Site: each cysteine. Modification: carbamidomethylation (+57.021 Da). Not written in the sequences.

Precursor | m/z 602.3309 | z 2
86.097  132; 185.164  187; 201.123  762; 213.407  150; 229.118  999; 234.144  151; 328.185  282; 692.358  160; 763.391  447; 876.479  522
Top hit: DLVIASQKDSK 0.99
Chemical formula: C51H90N14O19; Calculated mass: 1202.6507 Da; Backbone bonds with an ion: 5 of 10; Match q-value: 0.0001; Measured neutral mass: 1202.647 Da; Order not fixed by the main ion series: D1-L2, S6-D9, S10-K11
Fragment ions:
86.097  132 "imm L/I"; 185.164  187 "n/a"; 201.123  762 "a2"; 213.407  150 "n/a"; 229.118  999 "b2"; 234.144  151 "y2"; 328.185  282 "b3"; 692.358  160 "y6"; 763.391  447 "y7"; 876.479  522 "y8"

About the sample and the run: The sample was sourced from Microbacterium sp. The sample: strain: Viu2A. Enzyme: trypsin. Source instrument: Q Exactive HF.